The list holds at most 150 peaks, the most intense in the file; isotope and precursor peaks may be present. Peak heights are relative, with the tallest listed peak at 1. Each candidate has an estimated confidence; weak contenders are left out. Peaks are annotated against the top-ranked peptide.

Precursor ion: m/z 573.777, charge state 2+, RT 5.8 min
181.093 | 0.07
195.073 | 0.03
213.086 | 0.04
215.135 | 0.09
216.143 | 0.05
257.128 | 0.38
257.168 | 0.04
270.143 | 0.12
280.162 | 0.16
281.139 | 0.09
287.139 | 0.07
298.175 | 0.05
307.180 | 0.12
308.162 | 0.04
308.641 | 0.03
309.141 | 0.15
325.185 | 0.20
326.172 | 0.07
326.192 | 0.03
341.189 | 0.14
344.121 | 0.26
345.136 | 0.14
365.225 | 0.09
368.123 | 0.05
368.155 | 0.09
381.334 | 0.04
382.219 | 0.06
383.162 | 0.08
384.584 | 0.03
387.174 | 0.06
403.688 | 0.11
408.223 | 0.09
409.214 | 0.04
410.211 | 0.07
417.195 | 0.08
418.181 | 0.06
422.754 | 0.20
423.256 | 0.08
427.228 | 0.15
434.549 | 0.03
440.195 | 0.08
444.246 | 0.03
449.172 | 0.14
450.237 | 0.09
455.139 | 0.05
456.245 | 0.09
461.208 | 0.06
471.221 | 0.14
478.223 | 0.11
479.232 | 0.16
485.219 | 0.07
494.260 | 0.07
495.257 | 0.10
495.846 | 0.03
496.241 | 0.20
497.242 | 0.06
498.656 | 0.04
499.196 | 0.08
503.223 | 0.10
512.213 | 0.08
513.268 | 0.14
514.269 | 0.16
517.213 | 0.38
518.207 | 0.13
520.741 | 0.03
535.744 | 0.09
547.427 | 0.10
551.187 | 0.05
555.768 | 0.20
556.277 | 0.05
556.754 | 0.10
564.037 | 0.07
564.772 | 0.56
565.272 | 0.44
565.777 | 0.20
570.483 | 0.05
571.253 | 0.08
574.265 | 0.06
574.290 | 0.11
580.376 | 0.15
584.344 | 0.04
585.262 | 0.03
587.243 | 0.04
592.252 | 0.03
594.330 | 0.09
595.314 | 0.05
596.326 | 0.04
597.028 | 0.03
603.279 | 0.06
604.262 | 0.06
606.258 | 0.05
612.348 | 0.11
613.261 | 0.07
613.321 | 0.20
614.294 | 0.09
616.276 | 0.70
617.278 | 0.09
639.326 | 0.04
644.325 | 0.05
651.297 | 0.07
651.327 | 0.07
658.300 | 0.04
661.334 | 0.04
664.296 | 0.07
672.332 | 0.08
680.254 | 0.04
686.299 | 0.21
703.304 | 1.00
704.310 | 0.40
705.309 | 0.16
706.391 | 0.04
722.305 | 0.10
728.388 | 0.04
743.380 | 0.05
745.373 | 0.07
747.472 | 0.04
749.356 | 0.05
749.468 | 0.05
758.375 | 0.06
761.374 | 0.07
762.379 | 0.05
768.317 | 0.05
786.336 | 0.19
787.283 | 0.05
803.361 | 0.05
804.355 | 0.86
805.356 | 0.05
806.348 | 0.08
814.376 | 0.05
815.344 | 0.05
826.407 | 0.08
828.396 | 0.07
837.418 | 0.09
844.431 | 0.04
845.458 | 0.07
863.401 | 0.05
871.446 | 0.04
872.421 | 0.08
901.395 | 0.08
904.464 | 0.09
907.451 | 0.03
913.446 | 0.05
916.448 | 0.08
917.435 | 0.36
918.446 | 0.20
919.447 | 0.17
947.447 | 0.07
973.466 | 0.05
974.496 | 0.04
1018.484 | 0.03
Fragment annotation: 257.128 is y2, 517.213 is y4, 616.276 is y5, 308.641 is y5++, 703.304 is y6, 804.355 is y7, 917.435 is y8, 1018.484 is y9, 444.246 is b4, 761.374 is b7, 368.155 is y3-H2O, 499.196 is y4-H2O, 786.336 is y7-H2O, 213.086 is b2-NH3, 325.185 is b3-H2O, 326.172 is b3-NH3, 513.268 is b5-H2O, 613.321 is b6-NH3, 743.380 is b7-H2O, 872.421 is b8-H2O, 973.466 is b9-H2O, 564.772 is precursor-H2O++, 461.208 is VMET internal, 326.192 is b3-H2O M+1, 565.272 is precursor-H2O++ M+1, 565.777 is precursor-H2O++ M+2, 617.278 is y5 M+1, 704.310 is y6 M+1, 705.309 is y6 M+2, 762.379 is b7 M+1, 805.356 is y7 M+1, 918.446 is y8 M+1, 919.447 is y8 M+2
Peptide candidates:
* QTLTSVMETH (very strong)
Intensity explained: 45%
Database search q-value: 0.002
Source protein: Beta-xylanase (CHGG_00030, Q2HIC4)
Residues: 119-128
Protein's organism: Chaetomium globosum
Measured neutral mass: 1145.539 Da
Termini: one end was not made by the enzyme

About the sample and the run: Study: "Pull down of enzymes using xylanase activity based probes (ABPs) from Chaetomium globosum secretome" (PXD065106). Sample: Chaetomium globosum. Experimental condition: material: secretome; medium: Mandels medium with 10 g/L arabinoxylan; extract: streptavidin bead pull-down, tryptic digest. The proteins were cleaved with trypsin. For these measurements the instrument was timsTOF HT.